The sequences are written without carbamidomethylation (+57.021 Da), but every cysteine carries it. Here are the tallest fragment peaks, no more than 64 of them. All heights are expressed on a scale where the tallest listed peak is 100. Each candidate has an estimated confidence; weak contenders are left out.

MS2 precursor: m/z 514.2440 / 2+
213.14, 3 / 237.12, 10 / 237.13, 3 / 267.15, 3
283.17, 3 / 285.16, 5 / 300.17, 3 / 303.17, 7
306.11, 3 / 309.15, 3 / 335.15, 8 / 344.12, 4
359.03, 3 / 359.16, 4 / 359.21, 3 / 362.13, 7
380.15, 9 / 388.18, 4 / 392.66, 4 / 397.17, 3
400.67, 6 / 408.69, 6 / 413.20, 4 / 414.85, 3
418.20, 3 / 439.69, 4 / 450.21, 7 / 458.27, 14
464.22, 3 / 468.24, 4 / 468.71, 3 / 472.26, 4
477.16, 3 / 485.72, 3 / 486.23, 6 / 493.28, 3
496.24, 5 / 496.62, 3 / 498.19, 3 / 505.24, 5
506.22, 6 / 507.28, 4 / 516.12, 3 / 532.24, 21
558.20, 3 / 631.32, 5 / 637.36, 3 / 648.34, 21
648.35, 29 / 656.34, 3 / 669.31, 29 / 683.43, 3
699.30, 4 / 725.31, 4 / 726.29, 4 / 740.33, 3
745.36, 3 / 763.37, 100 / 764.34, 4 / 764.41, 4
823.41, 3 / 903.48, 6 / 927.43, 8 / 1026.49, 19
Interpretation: TYDW(+3.99)VSPR (fairly confident)
Modified residues: oxidation to kynurenine on W4
Formula: C46H66N12O15
Monoisotopic mass: 1026.4771 Da
Matched intensity: 39%
Species: Caulobacter vibrioides
Measured neutral mass: 1026.473 Da
Residues the ladder does not order: T1-Y2, S6-R8
Fragment matches: y6 = 763.37, y5 = 648.35, y4 = 458.27, a2 = 237.12, b3 = 380.15, b3-H2O = 362.13, y5-NH3 = 631.32, p-H2O++ = 505.24, y3 = 359.21, y6-H2O = 745.36

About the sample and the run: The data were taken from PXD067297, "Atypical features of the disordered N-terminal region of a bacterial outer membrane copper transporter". Sample species: Caulobacter vibrioides NA1000. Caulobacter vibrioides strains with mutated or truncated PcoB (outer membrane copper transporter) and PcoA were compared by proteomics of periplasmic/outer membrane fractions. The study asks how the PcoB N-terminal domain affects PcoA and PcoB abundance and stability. Protein cleavage by trypsin. Instrument for these spectra: timsTOF Pro.